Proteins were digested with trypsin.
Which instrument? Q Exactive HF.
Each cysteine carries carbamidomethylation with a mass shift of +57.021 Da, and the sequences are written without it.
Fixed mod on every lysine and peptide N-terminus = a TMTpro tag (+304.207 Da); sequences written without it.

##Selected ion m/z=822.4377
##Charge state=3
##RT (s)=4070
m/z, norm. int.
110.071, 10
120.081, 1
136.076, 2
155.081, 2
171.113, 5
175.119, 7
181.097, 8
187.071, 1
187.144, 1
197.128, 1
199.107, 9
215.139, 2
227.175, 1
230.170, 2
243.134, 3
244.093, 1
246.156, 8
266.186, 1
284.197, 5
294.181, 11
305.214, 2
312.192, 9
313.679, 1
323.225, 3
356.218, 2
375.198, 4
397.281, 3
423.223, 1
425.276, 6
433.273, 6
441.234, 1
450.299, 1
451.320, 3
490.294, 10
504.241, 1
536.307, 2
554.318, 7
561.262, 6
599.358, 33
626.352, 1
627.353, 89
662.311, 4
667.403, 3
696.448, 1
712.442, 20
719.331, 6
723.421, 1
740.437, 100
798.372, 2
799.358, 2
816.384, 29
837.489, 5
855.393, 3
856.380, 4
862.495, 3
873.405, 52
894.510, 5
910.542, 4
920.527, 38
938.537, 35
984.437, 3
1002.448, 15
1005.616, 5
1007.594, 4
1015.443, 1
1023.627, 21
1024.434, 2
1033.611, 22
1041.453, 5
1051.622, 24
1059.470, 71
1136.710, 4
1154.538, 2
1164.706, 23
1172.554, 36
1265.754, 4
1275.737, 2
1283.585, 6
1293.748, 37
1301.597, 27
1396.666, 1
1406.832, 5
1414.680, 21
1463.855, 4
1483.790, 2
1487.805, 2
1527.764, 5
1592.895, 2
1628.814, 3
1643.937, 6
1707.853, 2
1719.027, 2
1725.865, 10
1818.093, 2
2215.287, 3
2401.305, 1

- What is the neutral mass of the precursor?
  (m/z − 1.00728) × 3 = 2464.291 Da.

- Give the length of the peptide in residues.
  A total of 21 residues.

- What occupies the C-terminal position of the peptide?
  Residue: arginine (R).

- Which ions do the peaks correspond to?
  175.12 y1 +R, 246.16 y2 +A, 375.20 y3 +E, 504.24 y4 +E, 561.26 y5 +G, 662.31 y6 +T, 719.33 y7 +G, 816.38 y8 +P, 873.41 y9 +G, 1002.45 y10 +E, 1059.47 y11 +G, 1172.55 y12 +L, 1301.60 y13 +E, 1414.68 y14 +L, 1527.76 y15 +I, 1628.81 y16 +T, 1725.87 y17 +P, 433.27 b1 +Q, 490.29 b2 +G, 627.35 b3 +H, 740.44 b4 +L, 837.49 b5 +P, 938.54 b6 +T, 1051.62 b7 +I, 1164.71 b8 +L, 1293.75 b9 +E, 1406.83 b10 +L, 1463.86 b11 +G, 1592.90 b12 +E, 798.37 y8-H2O, 799.36 y8-NH3, 855.39 y9-H2O, 856.38 y9-NH3, 984.44 y10-H2O, 1041.45 y11-H2O, 1154.54 y12-H2O, 1283.59 y13-H2O, 1396.67 y14-H2O, 1707.85 y17-H2O, 920.53 b6-H2O, 1033.61 b7-H2O, 1275.74 b9-H2O, 599.36 a3, 712.44 a4, 910.54 a6, 1023.63 a7, 1136.71 a8, 1265.75 a9, 155.08 internal-GP, 171.11 internal-LG, 181.10 internal-PT-H2O, 187.07 internal-GE, 187.14 internal-TI-CO, 197.13 internal-TI-H2O, 199.11 internal-PT, 215.14 internal-TI, 227.18 internal-IL, 243.13 internal-LE, 244.09 internal-GEG, 294.18 internal-LPT-H2O, 312.19 internal-LPT, 356.22 internal-ILE, 425.28 internal-LPTI, 554.32 internal-PTILE, 667.40 internal-PTILEL, 110.07 Imm-H, 305.21 tag ion

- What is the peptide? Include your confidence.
    QGHLPTILELGEGPGTGEEAR - very strong, 99%

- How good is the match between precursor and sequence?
  By calculation the m/z is 822.4367, which means an error of +1.2 ppm.

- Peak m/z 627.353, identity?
  The peak at m/z 627.353 is the ion b3, which here means the first 3 residues (QGH), charge 1+.

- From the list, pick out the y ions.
  y1, y2, y3, y4, y5, y6, y7, y8, y9, y10, y11, y12, y13, y14, y15, y16 and y17.